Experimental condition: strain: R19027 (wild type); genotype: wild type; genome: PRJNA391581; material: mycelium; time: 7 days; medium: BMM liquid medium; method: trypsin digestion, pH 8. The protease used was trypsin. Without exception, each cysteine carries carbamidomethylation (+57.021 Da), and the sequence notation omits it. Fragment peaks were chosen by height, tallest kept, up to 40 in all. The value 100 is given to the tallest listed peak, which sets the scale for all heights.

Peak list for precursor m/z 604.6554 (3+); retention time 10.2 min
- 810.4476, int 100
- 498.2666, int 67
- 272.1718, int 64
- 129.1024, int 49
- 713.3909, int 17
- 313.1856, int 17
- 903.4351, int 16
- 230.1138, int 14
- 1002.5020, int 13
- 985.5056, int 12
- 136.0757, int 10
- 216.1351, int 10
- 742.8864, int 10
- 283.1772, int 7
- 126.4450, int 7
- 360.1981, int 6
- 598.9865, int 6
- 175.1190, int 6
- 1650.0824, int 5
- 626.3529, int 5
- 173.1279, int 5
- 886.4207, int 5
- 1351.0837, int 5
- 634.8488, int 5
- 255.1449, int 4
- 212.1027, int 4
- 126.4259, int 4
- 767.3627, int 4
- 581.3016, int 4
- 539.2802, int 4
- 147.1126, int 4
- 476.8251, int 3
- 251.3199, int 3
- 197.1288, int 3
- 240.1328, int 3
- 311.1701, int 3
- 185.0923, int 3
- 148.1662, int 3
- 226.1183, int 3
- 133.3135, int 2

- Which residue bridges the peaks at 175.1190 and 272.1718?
  Taking the difference yields 97.0528, in agreement with proline (P), residue mass 97.0528.

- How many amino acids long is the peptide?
  17 residues.

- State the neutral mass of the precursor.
  Neutral mass = 3 × (m/z − 1.00728) = 1810.944 Da.

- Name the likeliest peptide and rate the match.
  AGTVTDKETVPSKPEPR - 99%

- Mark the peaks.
  175.12 (y1), 185.09 (int PS), 197.13 (int VP), 212.10 (b3-H2O), 216.14 (int SK), 230.11 (b3), 255.14 (y2-NH3), 272.17 (y2), 311.17 (b4-H2O), 313.19 (int PSK), 498.27 (y4), 539.28 (int PSKPE), 598.99 (precursor-NH3+++), 626.35 (y5), 713.39 (y6), 810.45 (y7), 886.42 (b9-NH3), 903.44 (b9), 1002.50 (b10)